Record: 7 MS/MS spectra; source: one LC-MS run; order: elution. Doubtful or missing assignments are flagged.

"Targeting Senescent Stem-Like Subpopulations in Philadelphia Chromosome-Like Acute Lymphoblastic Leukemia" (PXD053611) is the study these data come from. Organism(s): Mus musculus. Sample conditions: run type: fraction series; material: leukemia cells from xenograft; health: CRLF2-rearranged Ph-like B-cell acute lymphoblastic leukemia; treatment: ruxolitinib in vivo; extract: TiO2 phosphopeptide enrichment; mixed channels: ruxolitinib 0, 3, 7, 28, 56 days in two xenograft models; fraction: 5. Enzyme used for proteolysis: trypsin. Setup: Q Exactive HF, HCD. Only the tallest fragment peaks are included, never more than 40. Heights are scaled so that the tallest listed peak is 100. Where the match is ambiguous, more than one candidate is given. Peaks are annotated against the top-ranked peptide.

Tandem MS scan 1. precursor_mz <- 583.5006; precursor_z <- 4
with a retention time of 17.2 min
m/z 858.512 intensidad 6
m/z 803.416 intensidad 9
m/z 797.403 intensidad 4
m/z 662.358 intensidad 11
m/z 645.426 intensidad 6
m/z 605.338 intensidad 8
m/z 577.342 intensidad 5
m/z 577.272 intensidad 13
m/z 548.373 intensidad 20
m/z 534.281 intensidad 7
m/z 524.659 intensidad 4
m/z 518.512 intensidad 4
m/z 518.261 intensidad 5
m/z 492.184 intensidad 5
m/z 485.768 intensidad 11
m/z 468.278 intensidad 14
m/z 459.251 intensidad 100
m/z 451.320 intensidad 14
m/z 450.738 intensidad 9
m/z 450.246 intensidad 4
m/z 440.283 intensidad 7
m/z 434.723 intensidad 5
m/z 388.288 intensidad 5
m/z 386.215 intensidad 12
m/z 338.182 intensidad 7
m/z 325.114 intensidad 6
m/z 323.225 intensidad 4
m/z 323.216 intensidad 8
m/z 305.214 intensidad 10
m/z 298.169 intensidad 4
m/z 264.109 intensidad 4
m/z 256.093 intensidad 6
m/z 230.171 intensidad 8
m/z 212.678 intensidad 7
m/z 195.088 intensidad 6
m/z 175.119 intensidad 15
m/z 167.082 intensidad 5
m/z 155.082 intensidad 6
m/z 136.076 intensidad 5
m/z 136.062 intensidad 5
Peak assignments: y1 +R = 175.119 | y4^2 +YRT = 298.169 | b1 +(+304.21)-Y = 468.278 | b2 +H = 605.338 | b3 +G = 662.358 | y8-H3PO4^2 = 459.251 | b5-H3PO4^2 = 434.723 | a1 = 440.283 | a2 = 577.342 | internal-PG = 155.082 | internal-HG = 195.088 | Imm-Y = 136.076 | cleaved tag = 305.214
Putative peptide: (+304.21)-YHGHS(+79.97)M(+15.99)SDPGVS(+79.97)YRTR selected as M+1
Confidence in the match: weak
Close rivals: (+304.21)-YHGHS(+79.97)M(+15.99)SDPGVSYRT(+79.97)R selected as M+1 - very weak; (+304.21)-YHGHSM(+15.99)S(+79.97)DPGVS(+79.97)YRTR selected as M+1 - very weak
The peaks do not settle the modification site.

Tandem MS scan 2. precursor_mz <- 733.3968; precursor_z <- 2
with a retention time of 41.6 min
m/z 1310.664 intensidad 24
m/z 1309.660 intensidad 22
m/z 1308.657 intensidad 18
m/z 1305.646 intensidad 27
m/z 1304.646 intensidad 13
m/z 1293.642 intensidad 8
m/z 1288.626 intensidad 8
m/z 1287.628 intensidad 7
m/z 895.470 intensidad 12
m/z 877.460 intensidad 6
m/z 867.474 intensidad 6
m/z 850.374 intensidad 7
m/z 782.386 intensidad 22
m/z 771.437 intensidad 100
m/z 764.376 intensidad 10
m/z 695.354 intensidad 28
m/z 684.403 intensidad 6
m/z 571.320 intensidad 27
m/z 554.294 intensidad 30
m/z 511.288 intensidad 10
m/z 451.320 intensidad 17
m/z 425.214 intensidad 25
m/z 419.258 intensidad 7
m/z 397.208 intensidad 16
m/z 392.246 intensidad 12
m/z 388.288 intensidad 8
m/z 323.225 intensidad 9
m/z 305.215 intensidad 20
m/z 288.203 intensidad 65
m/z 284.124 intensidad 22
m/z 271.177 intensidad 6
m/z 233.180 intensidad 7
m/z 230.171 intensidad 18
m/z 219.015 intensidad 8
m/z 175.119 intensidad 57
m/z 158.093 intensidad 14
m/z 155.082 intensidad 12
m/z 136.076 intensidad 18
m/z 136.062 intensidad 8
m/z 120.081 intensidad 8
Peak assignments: y1 +R = 175.119 | y2 +L = 288.203 | y5 +PGE = 571.320 | y6 +L = 684.403 | y7 +S = 771.437 | b1 +(+304.21)-S = 392.246 | b4 +STD = 695.354 | b5 +S = 782.386 | b6 +L = 895.470 | y1-NH3 = 158.093 | y2-NH3 = 271.177 | y5-NH3 = 554.294 | b5-H2O = 764.376 | b6-H2O = 877.460 | a6 = 867.474 | internal-PG = 155.082 | internal-PGE = 284.124 | internal-LPGE = 397.208 | cleaved tag = 305.215
Putative peptide: (+304.21)-SSTDSLPGELR
Confidence in the match: moderate

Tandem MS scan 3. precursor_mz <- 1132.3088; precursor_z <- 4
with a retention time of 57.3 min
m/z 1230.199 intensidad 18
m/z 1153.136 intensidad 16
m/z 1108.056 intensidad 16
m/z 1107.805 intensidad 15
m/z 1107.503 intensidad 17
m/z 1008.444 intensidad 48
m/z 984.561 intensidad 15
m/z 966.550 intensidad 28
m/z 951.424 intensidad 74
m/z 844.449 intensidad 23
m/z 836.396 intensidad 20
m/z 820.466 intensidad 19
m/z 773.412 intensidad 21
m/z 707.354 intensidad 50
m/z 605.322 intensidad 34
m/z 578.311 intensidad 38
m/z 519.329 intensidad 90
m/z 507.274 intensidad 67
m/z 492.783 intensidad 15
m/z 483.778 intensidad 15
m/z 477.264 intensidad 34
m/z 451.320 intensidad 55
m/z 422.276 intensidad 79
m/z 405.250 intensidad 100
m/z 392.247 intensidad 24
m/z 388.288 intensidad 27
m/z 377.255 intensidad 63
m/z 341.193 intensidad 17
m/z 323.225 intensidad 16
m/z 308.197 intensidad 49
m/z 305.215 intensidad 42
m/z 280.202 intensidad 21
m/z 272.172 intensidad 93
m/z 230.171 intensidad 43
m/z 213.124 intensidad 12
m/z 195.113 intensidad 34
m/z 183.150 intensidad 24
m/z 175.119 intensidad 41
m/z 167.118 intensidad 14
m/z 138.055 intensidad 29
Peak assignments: y1 +R = 175.119 | y2 +P = 272.172 | b1 +(+304.21)-S = 392.247 | b2 +D = 507.274 | b3 +A = 578.311 | b4 +E = 707.354 | b5 +E = 836.396 | b6 +D = 951.424 | b7 +G = 1008.444 | b8 +V = 1107.503 | y3-H3PO4 = 341.193 | y8-H3PO4 = 966.550 | y8-H3PO4^2 = 483.778 | y16-H3PO4^2 = 1230.199 | cleaved tag = 305.215
Putative peptide: (+304.21)-SDAEEDGVTGSQDEEDSK(+304.21)PK(+304.21)AEEDEILNRS(+79.97)PR selected as M+1
Confidence in the match: moderate
Close rivals: (+304.21)-SDAEEDGVTGSQDEEDS(+79.97)K(+304.21)PK(+304.21)AEEDEILNRSPR selected as M+1 - very weak
The peaks do not settle the modification site.
Organism: Mus musculus

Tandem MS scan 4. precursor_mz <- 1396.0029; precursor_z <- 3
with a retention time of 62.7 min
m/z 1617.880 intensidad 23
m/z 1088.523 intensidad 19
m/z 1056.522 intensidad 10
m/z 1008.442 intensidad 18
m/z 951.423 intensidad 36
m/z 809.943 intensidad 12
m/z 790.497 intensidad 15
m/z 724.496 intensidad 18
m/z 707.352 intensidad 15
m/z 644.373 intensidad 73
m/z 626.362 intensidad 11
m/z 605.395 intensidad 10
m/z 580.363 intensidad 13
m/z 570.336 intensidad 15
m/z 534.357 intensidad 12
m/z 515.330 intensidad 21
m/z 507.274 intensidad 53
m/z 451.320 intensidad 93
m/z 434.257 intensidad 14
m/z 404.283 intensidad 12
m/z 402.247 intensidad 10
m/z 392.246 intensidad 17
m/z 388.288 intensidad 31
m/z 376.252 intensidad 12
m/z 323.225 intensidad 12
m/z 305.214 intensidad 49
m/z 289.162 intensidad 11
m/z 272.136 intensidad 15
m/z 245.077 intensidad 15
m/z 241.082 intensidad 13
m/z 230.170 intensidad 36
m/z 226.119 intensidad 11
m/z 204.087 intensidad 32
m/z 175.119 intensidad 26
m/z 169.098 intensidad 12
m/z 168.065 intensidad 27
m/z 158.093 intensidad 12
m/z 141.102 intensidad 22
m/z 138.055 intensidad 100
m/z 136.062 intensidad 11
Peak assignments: y1 +R = 175.119 | y2 +N = 289.162 | y3 +L = 402.247 | y4 +I = 515.330 | y5 +E = 644.373 | y9 = 1088.523 | y11 +PK(+304.21) = 1617.880 | b1 +(+304.21)-S = 392.246 | b2 +D = 507.274 | b4 +AE = 707.352 | b6 +ED = 951.423 | b7 +G = 1008.442 | y1-NH3 = 158.093 | y2-NH3 = 272.136 | y5-H2O = 626.362 | cleaved tag = 305.214
Putative peptide: (+304.21)-SDAEEDGVT(+79.97)GSQDEEDSK(+304.21)PK(+304.21)AEEDEILNR selected as M+1
Confidence in the match: weak
Close rivals: (+304.21)-SDAEEDGVTGS(+79.97)QDEEDSK(+304.21)PK(+304.21)AEEDEILNR selected as M+1 - very weak; (+304.21)-SDAEEDGVTGSQDEEDS(+79.97)K(+304.21)PK(+304.21)AEEDEILNR selected as M+1 - very weak
The peaks do not settle the modification site.
Organism: Mus musculus

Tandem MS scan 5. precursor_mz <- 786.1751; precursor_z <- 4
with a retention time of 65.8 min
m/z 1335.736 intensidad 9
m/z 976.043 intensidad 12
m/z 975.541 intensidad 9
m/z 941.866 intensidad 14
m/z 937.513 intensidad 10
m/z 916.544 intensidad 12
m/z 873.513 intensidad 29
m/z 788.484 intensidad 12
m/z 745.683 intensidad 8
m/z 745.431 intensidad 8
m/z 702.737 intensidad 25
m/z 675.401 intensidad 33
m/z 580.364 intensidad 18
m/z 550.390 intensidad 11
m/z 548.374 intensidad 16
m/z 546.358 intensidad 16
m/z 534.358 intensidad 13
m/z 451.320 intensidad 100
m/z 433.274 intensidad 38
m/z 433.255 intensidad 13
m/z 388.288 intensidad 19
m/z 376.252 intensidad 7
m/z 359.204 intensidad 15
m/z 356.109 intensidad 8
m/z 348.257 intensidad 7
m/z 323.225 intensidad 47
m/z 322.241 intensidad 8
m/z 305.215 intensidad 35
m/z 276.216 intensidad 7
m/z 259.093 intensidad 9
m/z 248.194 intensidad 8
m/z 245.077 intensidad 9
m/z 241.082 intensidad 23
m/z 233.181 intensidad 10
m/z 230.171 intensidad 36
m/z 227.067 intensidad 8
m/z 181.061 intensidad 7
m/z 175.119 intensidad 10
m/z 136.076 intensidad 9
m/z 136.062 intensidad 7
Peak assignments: y1 +K(+304.21) = 451.320 | y5 = 937.513 | b1 +(+304.21)-Q = 433.274 | b2 +I = 546.358 | b3 +E = 675.401 | b4 +I = 788.484 | b5 +Q = 916.544 | y2-CH4SO = 534.358 | y5-CH4SO = 873.513 | cleaved tag = 305.215
Putative peptide: (+304.21)-QIEIQFAQGDRK(+304.21)T(+79.97)PNQM(+15.99)K(+304.21) selected as M+1
Confidence in the match: strong
Theoretical neutral mass: 3139.6671 Da
Organism: Mus musculus
Stretches of unproven order: F6-T13, P14-M17

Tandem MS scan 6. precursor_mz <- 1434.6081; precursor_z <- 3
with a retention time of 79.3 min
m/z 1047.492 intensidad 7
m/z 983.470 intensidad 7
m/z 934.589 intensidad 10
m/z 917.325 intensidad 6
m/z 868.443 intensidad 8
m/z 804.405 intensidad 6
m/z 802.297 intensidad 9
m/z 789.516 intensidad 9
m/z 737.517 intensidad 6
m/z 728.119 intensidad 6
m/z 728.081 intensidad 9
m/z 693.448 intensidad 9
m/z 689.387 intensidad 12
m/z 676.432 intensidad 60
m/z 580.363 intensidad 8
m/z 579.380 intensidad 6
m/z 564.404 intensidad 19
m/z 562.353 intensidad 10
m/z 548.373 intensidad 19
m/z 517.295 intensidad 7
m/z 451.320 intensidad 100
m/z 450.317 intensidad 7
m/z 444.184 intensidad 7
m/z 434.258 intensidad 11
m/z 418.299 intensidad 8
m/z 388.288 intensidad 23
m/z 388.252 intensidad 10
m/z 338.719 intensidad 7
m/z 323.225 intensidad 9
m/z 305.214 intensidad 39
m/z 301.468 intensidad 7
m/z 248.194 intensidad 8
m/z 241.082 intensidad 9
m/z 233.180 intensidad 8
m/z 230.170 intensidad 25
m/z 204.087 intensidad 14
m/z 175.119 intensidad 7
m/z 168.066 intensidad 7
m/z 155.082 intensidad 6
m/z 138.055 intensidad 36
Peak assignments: y1 +K(+304.21) = 451.320 | y2 +L = 564.404 | y3 +E = 693.448 | y5 +QL = 934.589 | y9^2 = 689.387 | y12^2 +NED = 868.443 | y14^2 +DD = 983.470 | internal-DRGD = 444.184 | cleaved tag = 305.214
Putative peptide: (+304.21)-MES(+79.97)EAGADDSAEEGDLLDDDDNEDRGDDQLELK(+304.21) selected as M+2
Confidence in the match: weak
Close rivals: (+304.21)-MESEAGADDS(+79.97)AEEGDLLDDDDNEDRGDDQLELK(+304.21) selected as M+2 - very weak
The peaks do not settle the modification site.

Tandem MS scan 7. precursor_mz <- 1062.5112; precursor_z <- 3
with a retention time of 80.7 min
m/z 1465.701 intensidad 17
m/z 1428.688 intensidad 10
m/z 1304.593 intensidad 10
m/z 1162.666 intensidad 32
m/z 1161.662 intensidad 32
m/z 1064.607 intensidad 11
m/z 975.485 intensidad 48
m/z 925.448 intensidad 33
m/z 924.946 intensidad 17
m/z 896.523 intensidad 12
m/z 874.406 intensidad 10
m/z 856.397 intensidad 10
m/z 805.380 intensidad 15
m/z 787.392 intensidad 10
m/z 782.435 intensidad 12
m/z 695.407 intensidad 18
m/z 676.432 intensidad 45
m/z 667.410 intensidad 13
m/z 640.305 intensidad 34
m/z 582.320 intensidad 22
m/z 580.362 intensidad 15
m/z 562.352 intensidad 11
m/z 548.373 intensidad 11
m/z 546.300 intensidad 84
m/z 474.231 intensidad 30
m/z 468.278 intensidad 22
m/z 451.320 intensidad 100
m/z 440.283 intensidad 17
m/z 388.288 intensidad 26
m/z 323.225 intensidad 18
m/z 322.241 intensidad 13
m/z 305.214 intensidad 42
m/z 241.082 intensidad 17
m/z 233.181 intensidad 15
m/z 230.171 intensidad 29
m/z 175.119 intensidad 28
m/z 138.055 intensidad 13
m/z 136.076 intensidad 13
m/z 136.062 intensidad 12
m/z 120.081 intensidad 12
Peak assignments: y1 +R = 175.119 | y5 = 546.300 | y8 +GSD = 805.380 | y10 +GL = 975.485 | y17^2 = 924.946 | b1 +(+304.21)-Y = 468.278 | b3 +GG = 582.320 | b4 +I = 695.407 | b5 +S = 782.435 | a1 = 440.283 | a4 = 667.410 | Imm-F = 120.081 | Imm-Y = 136.076 | cleaved tag = 305.214 | y17^2+i = 925.448
Putative peptide: (+304.21)-YGGIST(+79.97)ASVDFEQPTRDGLGSDNIGSR selected as M+2
Confidence in the match: weak
Close rivals: (+304.21)-YGGISTAS(+79.97)VDFEQPTRDGLGSDNIGSR selected as M+2 - very weak; (+304.21)-YGGIS(+79.97)TASVDFEQPTRDGLGSDNIGSR selected as M+2 - very weak
The peaks do not settle the modification site.
Organism: Mus musculus